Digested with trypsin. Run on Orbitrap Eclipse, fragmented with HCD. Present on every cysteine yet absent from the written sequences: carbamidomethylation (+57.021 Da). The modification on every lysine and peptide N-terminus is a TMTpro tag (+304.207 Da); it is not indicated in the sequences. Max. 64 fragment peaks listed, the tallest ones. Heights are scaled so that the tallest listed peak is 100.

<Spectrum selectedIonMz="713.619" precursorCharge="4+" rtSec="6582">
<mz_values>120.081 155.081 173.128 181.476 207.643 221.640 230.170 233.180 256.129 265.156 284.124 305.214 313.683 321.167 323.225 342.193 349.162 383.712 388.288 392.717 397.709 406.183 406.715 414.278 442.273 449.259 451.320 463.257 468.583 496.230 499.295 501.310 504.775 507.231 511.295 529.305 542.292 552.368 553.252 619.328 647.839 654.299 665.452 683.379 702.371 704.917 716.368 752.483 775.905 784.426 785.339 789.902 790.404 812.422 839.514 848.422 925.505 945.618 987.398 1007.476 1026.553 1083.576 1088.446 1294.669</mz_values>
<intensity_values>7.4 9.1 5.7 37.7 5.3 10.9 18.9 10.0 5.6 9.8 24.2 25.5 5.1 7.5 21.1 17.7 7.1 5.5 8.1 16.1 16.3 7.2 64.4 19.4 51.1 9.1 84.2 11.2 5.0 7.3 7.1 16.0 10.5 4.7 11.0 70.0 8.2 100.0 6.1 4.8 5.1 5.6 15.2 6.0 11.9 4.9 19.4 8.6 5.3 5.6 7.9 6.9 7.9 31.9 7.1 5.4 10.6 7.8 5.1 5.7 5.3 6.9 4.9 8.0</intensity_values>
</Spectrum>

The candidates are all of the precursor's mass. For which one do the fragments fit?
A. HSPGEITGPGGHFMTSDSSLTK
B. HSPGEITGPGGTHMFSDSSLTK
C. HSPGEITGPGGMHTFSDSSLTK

Answer: A
b and y ions matched to peaks: 24 for A, 22 for B and 22 for C.

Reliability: 99%
Assignments: 120.081 = F immonium; 155.081 = int(PG); 221.640 = b1²⁺; 256.129 = int(TGP); 265.156 = b2²⁺; 284.124 = int(PGE); 305.214 = tag ion; 313.683 = b3²⁺; 342.193 = b4²⁺; 349.162 = int(PGGH); 397.709 = b5-H2O²⁺; 406.715 = b5²⁺; 414.278 = a1; 442.273 = b1; 451.320 = y1; 463.257 = b6²⁺; 496.230 = int(PGGHF); 501.310 = a2; 504.775 = b7-H2O²⁺; 511.295 = b2-H2O; 529.305 = b2; 542.292 = b8²⁺; 552.368 = y2; 619.328 = b10²⁺; 647.839 = b11²⁺; 665.452 = y3; 683.379 = b4; 716.368 = b12²⁺; 752.483 = y4; 784.426 = a5; 789.902 = b13²⁺; 790.404 = b13²⁺+i; 812.422 = b5; 839.514 = y5; 925.505 = b6; 1026.553 = b7; 1083.576 = b8; 1294.669 = b11